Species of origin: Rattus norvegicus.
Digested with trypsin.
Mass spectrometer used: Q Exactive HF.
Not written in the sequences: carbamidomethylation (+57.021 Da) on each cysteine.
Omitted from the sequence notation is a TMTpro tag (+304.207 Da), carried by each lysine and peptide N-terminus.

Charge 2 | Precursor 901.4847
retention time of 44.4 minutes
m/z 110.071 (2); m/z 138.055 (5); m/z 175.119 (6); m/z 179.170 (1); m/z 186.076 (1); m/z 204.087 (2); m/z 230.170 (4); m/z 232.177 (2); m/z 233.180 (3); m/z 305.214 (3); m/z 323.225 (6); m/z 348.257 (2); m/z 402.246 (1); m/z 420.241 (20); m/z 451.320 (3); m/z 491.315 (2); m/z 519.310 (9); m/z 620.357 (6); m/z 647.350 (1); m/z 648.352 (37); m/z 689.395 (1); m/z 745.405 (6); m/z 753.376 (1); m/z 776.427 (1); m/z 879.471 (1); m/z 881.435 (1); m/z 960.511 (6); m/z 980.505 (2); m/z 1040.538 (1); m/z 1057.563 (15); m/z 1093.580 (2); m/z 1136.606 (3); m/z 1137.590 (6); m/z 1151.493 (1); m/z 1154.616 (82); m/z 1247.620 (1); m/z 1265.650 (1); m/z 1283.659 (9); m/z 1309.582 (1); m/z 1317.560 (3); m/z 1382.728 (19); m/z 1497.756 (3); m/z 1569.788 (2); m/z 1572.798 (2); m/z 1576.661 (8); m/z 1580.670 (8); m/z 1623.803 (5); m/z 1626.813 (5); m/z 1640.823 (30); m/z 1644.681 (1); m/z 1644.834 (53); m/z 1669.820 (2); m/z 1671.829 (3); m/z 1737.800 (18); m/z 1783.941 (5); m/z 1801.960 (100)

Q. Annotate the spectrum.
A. 175.119: y1, 305.214: intact tag, 402.246: y4, 420.241: b1, 491.315: a2, 519.310: b2, 620.357: a3, 648.352: b3, 689.395: y7, 745.405: b4, 776.427: y8, 960.511: y10, 1040.538: y11-NH3, 1057.563: y11, 1136.606: y12-H2O, 1137.590: y12-NH3, 1154.616: y12, 1265.650: y13-H2O, 1283.659: y13, 1382.728: y14, 1801.960: precursor

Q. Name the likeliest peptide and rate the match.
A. DVEPPPSSSTVGAVR, near certain

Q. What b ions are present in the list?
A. b1, b2, b3 and b4.

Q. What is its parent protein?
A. PH domain leucine-rich repeat protein phosphatase 1 (Phlpp1, Q9WTR8), residues 246 to 260; the same sequence is also encoded elsewhere (other genes: 1).

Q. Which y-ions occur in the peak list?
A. y1, y4, y7, y8, y10, y11, y12, y13 and y14.